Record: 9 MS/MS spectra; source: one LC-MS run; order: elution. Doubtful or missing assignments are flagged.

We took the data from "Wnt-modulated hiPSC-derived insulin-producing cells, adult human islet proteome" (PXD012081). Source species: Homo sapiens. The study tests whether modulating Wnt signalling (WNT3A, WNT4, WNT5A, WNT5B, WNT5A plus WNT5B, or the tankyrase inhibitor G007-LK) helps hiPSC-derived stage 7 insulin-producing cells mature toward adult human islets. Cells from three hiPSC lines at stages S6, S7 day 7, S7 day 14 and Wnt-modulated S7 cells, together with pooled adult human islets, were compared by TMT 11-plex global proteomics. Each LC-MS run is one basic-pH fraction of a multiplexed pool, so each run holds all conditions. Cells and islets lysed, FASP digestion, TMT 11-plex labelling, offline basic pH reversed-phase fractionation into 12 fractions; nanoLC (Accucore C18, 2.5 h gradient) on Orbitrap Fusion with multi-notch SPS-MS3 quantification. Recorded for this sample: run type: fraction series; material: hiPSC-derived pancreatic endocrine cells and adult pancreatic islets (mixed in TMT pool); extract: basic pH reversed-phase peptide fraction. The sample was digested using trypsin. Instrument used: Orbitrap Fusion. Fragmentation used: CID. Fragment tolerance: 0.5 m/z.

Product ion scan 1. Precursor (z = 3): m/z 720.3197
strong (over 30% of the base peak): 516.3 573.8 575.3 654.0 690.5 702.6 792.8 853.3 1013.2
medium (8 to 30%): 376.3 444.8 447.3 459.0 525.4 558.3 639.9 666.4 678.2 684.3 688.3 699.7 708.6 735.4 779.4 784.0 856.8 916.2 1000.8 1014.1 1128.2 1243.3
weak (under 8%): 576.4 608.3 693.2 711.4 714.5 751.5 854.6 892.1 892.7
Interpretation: (+229.16)-C(+57.02)C(+57.02)QTHDN(+0.98)C(+57.02)YDQAK(+229.16)
Confidence: confident
Monoisotopic mass: 2157.9284 Da; Observed mass: 2157.937 Da
Matched peaks: 376.3 -> y1; 447.3 -> y2; 575.3 -> y3; 690.5 -> y4; 853.3 -> y5; 1013.2 -> y6; 1243.3 -> y8; 678.2 -> b3; 779.4 -> b4; 916.2 -> b5; 459.0 -> b5^2; 516.3 -> b6^2; 573.8 -> b7^2; 654.0 -> b8^2; 735.4 -> b9^2; 792.8 -> b10^2; 856.8 -> b11^2; 892.7 -> b12^2; 558.3 -> y3-17; 784.0 -> b10-18^2; 1128.2 -> y7 or b7-18; 714.5 -> p-18^3; 576.4 -> y3 13C; 1014.1 -> y6 13C

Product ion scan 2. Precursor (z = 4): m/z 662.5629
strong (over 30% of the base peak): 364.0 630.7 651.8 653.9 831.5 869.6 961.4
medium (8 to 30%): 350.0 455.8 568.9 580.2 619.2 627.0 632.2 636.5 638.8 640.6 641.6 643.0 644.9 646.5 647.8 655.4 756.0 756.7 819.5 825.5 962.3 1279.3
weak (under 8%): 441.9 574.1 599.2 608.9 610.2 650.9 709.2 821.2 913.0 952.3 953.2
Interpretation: none found
Observed mass: 2646.222 Da

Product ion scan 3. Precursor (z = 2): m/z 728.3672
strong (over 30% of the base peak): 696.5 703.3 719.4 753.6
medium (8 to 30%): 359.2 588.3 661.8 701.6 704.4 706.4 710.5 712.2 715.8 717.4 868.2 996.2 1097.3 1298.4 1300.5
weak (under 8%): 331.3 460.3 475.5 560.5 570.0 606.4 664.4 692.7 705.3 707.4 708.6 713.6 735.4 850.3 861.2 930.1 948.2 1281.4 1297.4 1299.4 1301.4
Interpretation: (+229.16)-ETGAN(+0.98)GTSFSVR
Confidence: confident
Monoisotopic mass: 1454.7204 Da; Observed mass: 1454.720 Da
Matched peaks: 696.5 -> y6; 753.6 -> y7; 868.2 -> y8; 996.2 -> y10; 1097.3 -> y11; 359.2 -> b1; 460.3 -> b2; 588.3 -> b4; 703.3 -> b5; 861.2 -> b7; 948.2 -> b8; 1281.4 -> b11; 735.4 -> y7-18; 850.3 -> y8-18; 570.0 -> b4-18; 331.3 -> a1; 719.4 -> p-18^2; 704.4 -> b5 13C

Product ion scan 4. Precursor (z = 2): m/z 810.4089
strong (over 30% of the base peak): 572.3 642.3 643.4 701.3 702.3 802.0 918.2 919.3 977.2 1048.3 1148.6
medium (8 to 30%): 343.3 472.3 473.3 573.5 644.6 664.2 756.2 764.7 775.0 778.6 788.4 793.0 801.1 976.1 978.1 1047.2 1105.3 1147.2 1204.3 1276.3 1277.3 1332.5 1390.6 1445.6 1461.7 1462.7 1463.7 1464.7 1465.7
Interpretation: (+229.16)-LEGGDC(+57.02)GEGVQ(+0.98)IR
Confidence: tentative
Other candidates: (+229.16)-LEGGDC(+57.02)GEGVQIR selected as M+1 (doubtful)
Either deamidation, or the instrument picked a heavier isotope.
Observed mass: 1618.803 Da
Matched peaks for the first candidate: 919.3 -> y8; 1148.6 -> y11; 1277.3 -> y12; 343.3 -> b1; 472.3 -> b2; 701.3 -> b5; 918.2 -> b7; 1047.2 -> b8; 1332.5 -> b11; 1445.6 -> b12

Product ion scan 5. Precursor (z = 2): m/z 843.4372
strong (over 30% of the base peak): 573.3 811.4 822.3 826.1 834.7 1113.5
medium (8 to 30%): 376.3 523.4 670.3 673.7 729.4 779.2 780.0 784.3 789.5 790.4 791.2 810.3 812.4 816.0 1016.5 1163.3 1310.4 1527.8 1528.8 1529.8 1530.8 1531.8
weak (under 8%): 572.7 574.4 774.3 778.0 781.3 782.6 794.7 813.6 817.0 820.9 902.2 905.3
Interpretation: (+229.16)-NNN(+0.98)SNQNFFK(+229.16)
Confidence: leaning
Other candidates: (+229.16)-N(+0.98)NNSNQNFFK(+229.16) (doubtful); (+229.16)-NN(+0.98)NSNQNFFK(+229.16) (doubtful)
Too few site-determining ions to place the modification firmly.
Observed mass: 1684.860 Da
Matched peaks for the first candidate: 376.3 -> y1; 523.4 -> y2; 670.3 -> y3; 784.3 -> y4; 1113.5 -> y7; 573.3 -> b3; 774.3 -> b5; 902.2 -> b6; 1016.5 -> b7; 1163.3 -> b8; 1310.4 -> b9; 834.7 -> p-18^2; 574.4 -> b3 13C

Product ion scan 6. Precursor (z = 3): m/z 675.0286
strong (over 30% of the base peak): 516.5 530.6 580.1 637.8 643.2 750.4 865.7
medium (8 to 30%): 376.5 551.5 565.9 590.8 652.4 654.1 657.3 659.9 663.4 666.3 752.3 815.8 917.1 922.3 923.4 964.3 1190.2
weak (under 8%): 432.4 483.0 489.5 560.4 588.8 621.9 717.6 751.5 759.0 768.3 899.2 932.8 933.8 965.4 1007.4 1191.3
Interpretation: (+229.16)-YSNSALGHVN(+0.98)C(+57.02)TIK(+229.16)
Confidence: confident
Monoisotopic mass: 2022.0610 Da; Observed mass: 2022.064 Da
Matched peaks: 376.5 -> y1; 489.5 -> y2; 590.8 -> y3; 750.4 -> y4; 483.0 -> y6^2; 551.5 -> y7^2; 752.3 -> b5; 530.6 -> b8^2; 717.6 -> b11^2; 768.3 -> b12^2; 759.0 -> b12-18^2; 580.1 -> y8^2 or b9^2; 865.7 -> y5 or b6; 751.5 -> y4 13C

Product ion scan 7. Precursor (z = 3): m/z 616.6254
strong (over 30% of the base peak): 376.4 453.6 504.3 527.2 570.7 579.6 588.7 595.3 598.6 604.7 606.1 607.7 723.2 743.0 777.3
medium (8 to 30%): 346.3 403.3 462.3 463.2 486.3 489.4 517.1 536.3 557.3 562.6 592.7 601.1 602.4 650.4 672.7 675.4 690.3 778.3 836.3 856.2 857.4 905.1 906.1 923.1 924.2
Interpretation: (+229.16)-FAMEQSFSADTGGGGR selected as M+1
Confidence: confident
Monoisotopic mass: 1845.8519 Da; Observed mass: 1846.854 Da (M+1 peak)
Matched peaks: 346.3 -> y4; 403.3 -> y5; 504.3 -> y6; 777.3 -> y9; 836.3 -> b5; 579.6 -> b8^2; 672.7 -> b10^2; 723.2 -> b11^2; 486.3 -> y6-18; 606.1 -> b9-18^2; 690.3 -> y8 or b4-18; 778.3 -> y9 13C

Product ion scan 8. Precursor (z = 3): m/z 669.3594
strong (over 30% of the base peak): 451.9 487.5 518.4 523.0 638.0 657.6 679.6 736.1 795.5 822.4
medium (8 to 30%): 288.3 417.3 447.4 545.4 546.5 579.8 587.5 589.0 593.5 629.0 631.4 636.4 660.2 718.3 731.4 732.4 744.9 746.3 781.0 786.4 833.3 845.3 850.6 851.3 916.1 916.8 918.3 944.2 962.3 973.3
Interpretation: (+229.16)-TQSAEVGAAETTLTELR
Confidence: confident
Monoisotopic mass: 2005.0531 Da; Observed mass: 2005.056 Da
Matched peaks: 288.3 -> y2; 417.3 -> y3; 631.4 -> y5; 732.4 -> y6; 833.3 -> y7; 731.4 -> y14^2; 746.3 -> b5; 451.9 -> b7^2; 487.5 -> b8^2; 523.0 -> b9^2; 587.5 -> b10^2; 638.0 -> b11^2; 744.9 -> b13^2; 795.5 -> b14^2; 916.8 -> b16^2; 629.0 -> b11-18^2; 679.6 -> b12-18^2; 736.1 -> b13-18^2; 786.4 -> b14-18^2; 518.4 -> y4 or a3

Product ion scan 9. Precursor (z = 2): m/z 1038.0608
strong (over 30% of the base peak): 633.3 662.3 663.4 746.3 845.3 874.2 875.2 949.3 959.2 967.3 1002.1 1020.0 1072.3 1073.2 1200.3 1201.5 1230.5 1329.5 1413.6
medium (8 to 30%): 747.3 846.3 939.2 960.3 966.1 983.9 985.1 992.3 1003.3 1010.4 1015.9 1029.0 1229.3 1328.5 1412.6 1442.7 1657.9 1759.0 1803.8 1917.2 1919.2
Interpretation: (+229.16)-STSQLVNLQ(+0.98)PDYINPR
Confidence: tentative
Other candidates: (+229.16)-STSQLVN(+0.98)LQPDYINPR (doubtful)
Observed mass: 2074.107 Da
Matched peaks for the first candidate: 662.3 -> y5; 874.2 -> y7; 1230.5 -> y10; 1329.5 -> y11; 1442.7 -> y12; 1657.9 -> y14; 1759.0 -> y15; 633.3 -> b4; 746.3 -> b5; 845.3 -> b6; 959.2 -> b7; 1072.3 -> b8; 1201.5 -> b9; 1413.6 -> b11; 1803.8 -> b14; 1029.0 -> p-18^2; 663.4 -> y5 13C; 747.3 -> b5 13C; 846.3 -> b6 13C